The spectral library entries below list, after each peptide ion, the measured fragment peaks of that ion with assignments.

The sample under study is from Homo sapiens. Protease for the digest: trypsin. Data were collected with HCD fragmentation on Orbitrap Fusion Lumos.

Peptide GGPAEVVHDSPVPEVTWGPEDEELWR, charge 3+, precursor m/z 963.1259
110.071	97	imm. H
120.080	109	?
129.102	95	?
130.065	67	?
136.076	143	?
147.113	104	?
159.092	368	imm. W
175.119	223	y1
183.148	68	?
185.128	65	?
199.108	208	int(PE-CO)
201.123	95	int(VT)
212.102	68	b3
227.103	625	int(PE)
228.104	61	?
298.175	69	?
302.116	122	?
326.172	276	int(VPE)
361.197	92	y2
390.107	65	?
409.210	205	?
427.218	113	int(PEVT)
466.223	63	b10-H2O^2
474.280	74	y3
536.244	114	?
537.249	162	y8^2
603.318	89	y4
700.406	128	?
732.367	225	y5
733.356	74	?
747.372	74	b8
771.445	121	?
772.430	64	?
779.898	100	?
780.390	83	?
847.403	126	y6
862.405	171	b9
902.480	134	?
931.422	68	b10-H2O
946.435	65	?
949.440	253	b10
976.431	72	y7
999.508	88	?
1030.516	132	?
1046.490	83	b11
1073.491	585	y8
1075.478	88	?
1088.546	162	?
1089.528	93	?
1117.563	114	a12
1118.539	90	?
1130.515	999	y9
1145.560	731	b12
1251.599	81	?
1316.593	355	y10
1348.674	471	?
1371.643	84	b14
1417.650	286	y11
1419.630	74	?
1506.732	130	?
1516.697	65	y12
1553.727	66	?
1742.806	67	y14
1743.773	73	?
Assignment confidence: 99%

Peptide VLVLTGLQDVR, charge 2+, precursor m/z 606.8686
110.072	26	?
120.081	322	?
127.087	20	?
129.102	66	?
130.086	50	?
136.076	64	?
143.118	52	?
147.113	71	?
171.113	24	?
173.128	20	?
175.119	54	y1
183.113	46	?
185.165	175	a2
186.091	20	?
186.124	20	?
187.144	21	?
197.129	31	?
201.124	25	?
212.139	46	?
213.160	222	b2
215.139	63	?
249.124	262	?
254.150	49	?
266.150	70	?
272.160	62	?
274.188	99	y2
276.169	72	?
277.118	339	?
286.186	28	?
312.229	53	b3
317.186	29	?
318.184	27	?
326.172	27	?
345.181	50	?
357.249	33	?
380.230	53	?
383.193	41	?
390.206	53	?
401.207	27	?
417.179	23	?
435.188	27	?
454.280	59	?
458.268	24	?
477.282	115	?
503.255	28	?
520.285	72	?
530.262	39	?
533.318	24	?
534.305	90	?
548.275	40	?
551.330	999	?
574.284	104	?
664.414	56	?
665.425	21	?
687.379	89	y6
721.437	188	?
788.427	159	y7
796.397	36	?
822.481	200	?
901.508	140	y8
935.568	118	?
936.583	73	?
1000.581	108	y9
1001.605	45	?
Assignment confidence: 99%

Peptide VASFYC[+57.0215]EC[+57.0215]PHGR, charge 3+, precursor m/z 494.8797
110.071	999	imm. H
120.081	80	imm. F
129.066	186	?
129.102	328	?
130.086	272	?
133.043	118	imm. C(cam)
136.076	204	imm. Y
143.118	121	a2
147.113	350	?
171.113	79	b2
175.119	59	y1
181.110	105	?
185.165	111	?
201.124	48	?
207.112	48	?
209.103	222	?
209.140	75	?
212.102	48	?
237.136	83	?
239.115	43	?
240.099	106	?
240.133	55	b3-H2O
248.667	48	?
251.151	59	?
257.162	61	?
258.144	124	b3
260.197	127	?
275.172	61	?
276.066	43	?
284.088	39	?
289.147	57	?
303.143	148	?
305.210	47	?
338.663	95	?
341.147	43	?
350.134	39	?
350.219	63	?
359.267	65	?
366.179	80	?
367.177	50	?
438.214	40	?
465.246	40	?
466.254	56	y4
468.220	113	?
487.192	115	?
538.742	36	?
562.258	41	?
572.286	68	?
589.234	45	?
600.279	177	?
609.411	54	?
626.282	47	y5
676.288	61	?
709.331	38	?
713.363	77	?
724.437	47	?
776.389	224	?
809.292	52	?
824.357	42	?
875.447	42	?
884.479	37	?
915.356	47	y7
1056.511	57	?
1078.432	40	?
Assignment confidence: 99%

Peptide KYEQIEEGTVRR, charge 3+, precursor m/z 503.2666
110.071	242	?
112.087	101	imm. R-NH3
115.087	36	?
120.081	57	?
129.066	62	?
129.102	852	?
130.087	62	?
136.076	271	imm. Y
141.102	38	?
147.113	87	?
175.119	348	y1
181.110	36	?
192.077	46	?
197.129	41	?
203.118	53	?
209.103	107	?
212.102	36	?
214.154	61	?
240.098	58	int(EQ-H2O)
241.081	37	?
247.144	117	?
258.109	103	int(EQ)
265.119	101	int(YE-CO)
267.115	75	?
293.113	83	int(YE)
294.682	157	y5^2
299.062	36	?
359.203	139	y6^2
421.165	83	?
423.724	63	y7^2
458.556	67	?
480.268	127	y8^2
497.590	62	precursor-NH3^3
497.928	71	precursor-NH3^3+i
526.778	43	?
533.267	48	?
535.294	74	y9-H2O^2
535.784	171	y9-NH3^2
544.296	235	y9^2
551.782	94	?
571.333	137	y5-NH3
580.295	100	?
588.358	90	y5
599.812	165	y10-H2O^2
608.814	788	y10^2
613.799	68	?
672.331	82	?
681.841	66	y11-NH3^2
682.342	136	?
687.332	154	?
690.349	999	y11^2
695.342	71	?
700.376	117	y6-NH3
717.399	71	y6
722.414	80	?
786.410	41	?
806.462	41	?
829.416	179	y7-NH3
846.443	76	y7
942.498	99	y8-NH3
959.529	38	y8
1060.528	42	?
1070.562	40	y9-NH3
1223.599	46	?
Assignment confidence: 99%